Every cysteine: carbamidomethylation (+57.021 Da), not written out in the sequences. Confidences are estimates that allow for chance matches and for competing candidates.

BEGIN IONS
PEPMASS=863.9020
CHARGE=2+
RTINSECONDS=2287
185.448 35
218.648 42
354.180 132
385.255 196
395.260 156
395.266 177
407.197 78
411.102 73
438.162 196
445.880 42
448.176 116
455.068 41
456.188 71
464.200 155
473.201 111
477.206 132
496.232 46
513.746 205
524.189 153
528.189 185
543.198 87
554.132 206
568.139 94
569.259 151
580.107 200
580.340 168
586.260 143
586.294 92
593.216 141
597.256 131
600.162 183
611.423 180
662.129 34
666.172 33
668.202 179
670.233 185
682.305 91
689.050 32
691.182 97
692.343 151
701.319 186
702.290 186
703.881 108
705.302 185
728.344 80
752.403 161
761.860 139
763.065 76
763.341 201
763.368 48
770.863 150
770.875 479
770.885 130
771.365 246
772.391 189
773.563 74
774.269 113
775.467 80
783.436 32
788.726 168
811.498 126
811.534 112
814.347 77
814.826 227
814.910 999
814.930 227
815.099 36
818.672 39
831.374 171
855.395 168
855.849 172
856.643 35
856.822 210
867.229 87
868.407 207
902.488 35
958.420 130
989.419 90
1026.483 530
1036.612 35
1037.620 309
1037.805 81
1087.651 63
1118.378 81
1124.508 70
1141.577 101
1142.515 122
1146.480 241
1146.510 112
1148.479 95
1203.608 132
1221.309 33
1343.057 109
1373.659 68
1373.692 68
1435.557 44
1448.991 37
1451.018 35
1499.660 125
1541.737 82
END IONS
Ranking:
1. ARS(+79.97)ES(+79.97)PQEALLLPR: 0.90
Modified residues: phosphorylation on S3 and phosphorylation on S5
Error: +2.4 ppm
Matched intensity: 15%
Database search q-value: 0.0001
From protein: Sterile alpha motif domain-containing protein 11 (SAMD11, Q96NU1)
Species: Homo sapiens
Precursor neutral mass: 1725.789 Da
Order not shown by the fragments: A1-R2, S3-E4, P6-Q7, E8-A9, L12-R14
Ions assigned: 385.26 y3, 524.19 b4, 611.42 y5, 691.18 b5, 811.50 y7, 814.91 prec-H3PO4++, 1036.61 y9, 1203.61 y10, 1499.66 y12

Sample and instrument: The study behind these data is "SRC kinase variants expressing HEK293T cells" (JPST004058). The material is from Homo sapiens. Sample details: strain: HEK293T; material: cell lysate; extract: TiO2 phosphopeptide enrichment. Peptides were produced with trypsin as the protease.